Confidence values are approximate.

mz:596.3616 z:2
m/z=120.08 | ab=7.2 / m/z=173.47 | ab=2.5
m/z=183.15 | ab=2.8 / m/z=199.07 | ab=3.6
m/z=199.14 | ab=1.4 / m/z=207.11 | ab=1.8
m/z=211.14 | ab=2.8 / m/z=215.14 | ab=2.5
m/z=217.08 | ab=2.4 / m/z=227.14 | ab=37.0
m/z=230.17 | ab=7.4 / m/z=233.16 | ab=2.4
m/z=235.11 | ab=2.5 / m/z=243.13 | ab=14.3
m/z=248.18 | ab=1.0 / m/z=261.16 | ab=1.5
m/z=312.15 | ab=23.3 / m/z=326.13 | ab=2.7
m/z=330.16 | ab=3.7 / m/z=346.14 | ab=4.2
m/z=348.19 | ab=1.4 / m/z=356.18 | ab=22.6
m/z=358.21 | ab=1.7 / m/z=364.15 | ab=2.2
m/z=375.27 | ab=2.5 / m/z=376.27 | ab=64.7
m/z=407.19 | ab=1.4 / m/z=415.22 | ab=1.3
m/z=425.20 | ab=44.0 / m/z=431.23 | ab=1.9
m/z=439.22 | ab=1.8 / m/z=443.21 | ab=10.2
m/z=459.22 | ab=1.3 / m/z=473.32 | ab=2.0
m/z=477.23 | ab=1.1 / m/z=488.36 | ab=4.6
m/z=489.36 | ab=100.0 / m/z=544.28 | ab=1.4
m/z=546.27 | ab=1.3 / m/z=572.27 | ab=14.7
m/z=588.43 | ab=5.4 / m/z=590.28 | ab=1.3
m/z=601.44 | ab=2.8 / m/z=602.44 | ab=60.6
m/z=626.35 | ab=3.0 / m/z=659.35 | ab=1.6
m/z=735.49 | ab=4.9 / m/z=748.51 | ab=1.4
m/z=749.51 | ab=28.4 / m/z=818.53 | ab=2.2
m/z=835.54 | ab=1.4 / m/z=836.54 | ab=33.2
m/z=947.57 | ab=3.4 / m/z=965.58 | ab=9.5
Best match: (ac)-AIESFIIK(tmt)
Reliability: 99%
Other possibilities: n/a
Modifications: acetylation on the N-terminus and a TMT 6/10/11-plex tag on K8; Monoisotopic mass: 1190.7114 Da; Precursor mass error: -2.3 ppm; Share of listed intensity explained: 91%; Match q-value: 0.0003; Protein match: Homoserine kinase (CTHT_0062710, G0SE72)
Annotated peaks:
489.36 → y2
376.27 → y1
602.44 → y3
425.20 → b4-18
227.14 → b2
836.54 → y5
749.51 → y4
312.15 → internal IES-18
356.18 → b3
572.27 → b5-18
243.13 → internal IE
443.21 → b4
965.58 → y6
230.17 → intact tag
120.08 → Imm-F
346.14 → internal ESF-18
330.16 → internal IES
199.07 → internal ES-18
947.57 → y6-18
215.14 → internal IE-28
235.11 → internal SF
233.16 → internal FI-28
217.08 → internal ES
818.53 → y5-18
364.15 → internal ESF
207.11 → internal SF-28
261.16 → internal FI
348.19 → internal SFI
199.14 → a2
590.28 → b5
415.22 → a4
477.23 → internal IESF

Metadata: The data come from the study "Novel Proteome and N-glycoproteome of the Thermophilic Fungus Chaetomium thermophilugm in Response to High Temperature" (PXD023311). The sample comes from Thermochaetoides thermophila. Sample conditions: strain: CGMCC 3.17990; material: mycelium; medium: CCM medium; time: 3 days growth; temperature: 30, 50 and 55 °C mixed in one TMT set; fraction: 4. The enzyme used for digestion was trypsin. Which instrument and fragmentation? Q Exactive Plus and HCD.